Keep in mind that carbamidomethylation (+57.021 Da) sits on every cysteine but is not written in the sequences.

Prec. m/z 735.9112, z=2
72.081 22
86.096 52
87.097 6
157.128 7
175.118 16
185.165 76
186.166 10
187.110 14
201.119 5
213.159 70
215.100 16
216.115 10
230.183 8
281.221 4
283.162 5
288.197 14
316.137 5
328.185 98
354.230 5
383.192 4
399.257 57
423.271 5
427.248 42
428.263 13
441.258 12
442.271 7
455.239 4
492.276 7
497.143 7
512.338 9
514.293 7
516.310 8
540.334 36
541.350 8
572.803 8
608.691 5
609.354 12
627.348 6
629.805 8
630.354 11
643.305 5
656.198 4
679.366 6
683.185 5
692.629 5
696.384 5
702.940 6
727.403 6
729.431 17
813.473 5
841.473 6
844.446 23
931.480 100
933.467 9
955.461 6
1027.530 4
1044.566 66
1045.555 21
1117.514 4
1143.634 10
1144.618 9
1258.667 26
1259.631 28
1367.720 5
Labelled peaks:
- y1, 175.118
- y4, 516.310
- y5, 630.354
- y6, 729.431
- y7, 844.446
- y8, 931.480
- y9, 1044.566
- y10, 1143.634
- y11, 1258.667
- y12^2, 679.366
- b2, 213.159
- b3, 328.185
- b4, 427.248
- b5, 540.334
- b8, 841.473
- y9-17, 1027.530
- b6-18, 609.354
- a2, 185.165
- a4, 399.257
- a5, 512.338
- a8, 813.473
- prec-17^2, 727.403
- int VD, 215.100
- V immonium, 72.081
- L/I immonium, 86.096
- a2 13C, 186.166
Possible peptides:
  LVDVISDVNDLIR, 0.99
PTMs: none
Theoretical neutral mass: 1469.8090 Da
Precursor error: -0.8 ppm
Share of listed intensity explained: 73%
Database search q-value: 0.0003
Organism: Haloferax mediterranei

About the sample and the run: This sample is of Haloferax mediterranei ATCC 33500 origin. The study characterises the membrane proteome of the haloarchaeon Haloferax mediterranei grown anaerobically with nitrate (denitrifying conditions). Membranes were solubilised with Triton X-100 into micelles, which were enriched for denitrification enzymes by two anion-exchange chromatography steps, and the crude extract and eluates were analysed by LC-MS/MS. Sample details: strain: R-4 (ATCC 33500); material: membrane fraction (detergent micelles); genotype: wild type; treatment: anaerobic with 50 mM nitrate (denitrifying); time: 6 days anaerobic incubation; medium: 20% salt water with 0.5% yeast extract; extract: Triton X-100 solubilised membrane proteins; method: reversed-phase peptide LC, positive ESI QTOF, Auto MS/MS. Proteins were cut into peptides with trypsin. Fragmentation by CID.